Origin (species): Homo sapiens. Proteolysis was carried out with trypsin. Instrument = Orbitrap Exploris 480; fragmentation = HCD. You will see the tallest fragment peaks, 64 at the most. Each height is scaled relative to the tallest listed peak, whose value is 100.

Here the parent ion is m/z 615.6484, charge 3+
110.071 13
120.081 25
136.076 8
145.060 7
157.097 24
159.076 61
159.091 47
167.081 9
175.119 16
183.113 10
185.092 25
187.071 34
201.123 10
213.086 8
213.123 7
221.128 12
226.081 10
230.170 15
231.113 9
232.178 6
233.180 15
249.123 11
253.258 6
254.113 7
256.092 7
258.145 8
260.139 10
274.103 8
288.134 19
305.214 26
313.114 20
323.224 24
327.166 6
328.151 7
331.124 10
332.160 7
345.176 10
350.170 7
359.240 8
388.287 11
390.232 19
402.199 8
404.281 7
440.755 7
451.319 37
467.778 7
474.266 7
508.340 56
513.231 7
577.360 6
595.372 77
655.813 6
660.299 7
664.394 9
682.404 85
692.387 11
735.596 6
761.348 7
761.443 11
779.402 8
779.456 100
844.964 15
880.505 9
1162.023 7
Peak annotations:
120.081	Imm-F
145.060	internal SG
157.097	internal GV
159.076	a2
159.091	Imm-W
167.081	internal PS-H2O
183.113	internal VT-H2O
185.092	internal PS
187.071	b2
201.123	internal VT
221.128	internal TF-CO
231.113	internal TF-H2O
249.123	internal TF
256.092	b3-H2O
258.145	internal GVT
260.139	internal TW-CO
274.103	b3
288.134	internal TW
305.214	tag ion
313.114	b4-H2O
331.124	b4
332.160	internal TFT-H2O
345.176	internal SGVT
350.170	internal TFT
390.232	y5++
440.755	y6++
451.319	y1
508.340	y2
513.231	b6-H2O
577.360	y3-H2O
595.372	y3
660.299	b7-H2O
664.394	y4-H2O
682.404	y4
761.348	b8-H2O
761.443	y5-H2O
779.456	y5
880.505	y6
Sequence: DASGVTFTWTPSSGK[TMTpro] [very strong]
PTMs: a TMTpro tag on K15
Elemental formula: C76[13C]7H126N18[15N]2O27
Precursor mass error: -2.3 ppm
Matched intensity: 77%
Bonds covered: 9 of 14
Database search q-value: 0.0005
Source protein: Immunoglobulin heavy constant alpha 1 (IGHA1, P01876)
Taxon: Homo sapiens
Observed mass: 1843.923 Da